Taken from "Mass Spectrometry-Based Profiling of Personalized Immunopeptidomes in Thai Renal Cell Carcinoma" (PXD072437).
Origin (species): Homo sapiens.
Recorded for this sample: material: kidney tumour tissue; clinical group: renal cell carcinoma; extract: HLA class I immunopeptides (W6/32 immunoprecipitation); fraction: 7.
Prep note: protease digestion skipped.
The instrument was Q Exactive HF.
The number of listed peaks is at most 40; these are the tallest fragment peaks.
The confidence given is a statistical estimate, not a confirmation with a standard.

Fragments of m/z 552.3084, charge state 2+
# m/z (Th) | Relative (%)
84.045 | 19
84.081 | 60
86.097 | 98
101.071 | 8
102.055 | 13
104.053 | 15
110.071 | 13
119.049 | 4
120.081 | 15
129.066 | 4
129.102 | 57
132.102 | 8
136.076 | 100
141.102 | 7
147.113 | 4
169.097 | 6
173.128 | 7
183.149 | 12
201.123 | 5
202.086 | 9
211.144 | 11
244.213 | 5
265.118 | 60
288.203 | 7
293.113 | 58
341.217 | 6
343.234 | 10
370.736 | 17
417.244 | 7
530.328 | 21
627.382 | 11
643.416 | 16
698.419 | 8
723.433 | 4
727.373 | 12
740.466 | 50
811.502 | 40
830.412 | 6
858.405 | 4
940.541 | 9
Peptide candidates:
- YEAPLLERL - confident
PTMs: none; Calculated mass: 1102.6023 Da; Bond coverage: 8 of 8; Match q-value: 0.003; From protein: KAT8 regulatory NSL complex subunit 1 (KANSL1, Q7Z3B3); Precursor neutral mass: 1102.602 Da; Order not shown by the fragments: none
Labelled peaks: 84.045 imm E-H2O | 86.097 imm L/I | 102.055 imm E | 132.102 y1 | 136.076 imm Y | 141.102 internal-AP-CO | 169.097 internal-AP | 183.149 internal-PL-CO | 211.144 internal-PL | 265.118 a2 | 288.203 y2 | 293.113 b2 | 370.736 y6 2+ | 417.244 y3 | 530.328 y4 | 643.416 y5 | 723.433 y6-NH3 | 740.466 y6 | 811.502 y7 | 940.541 y8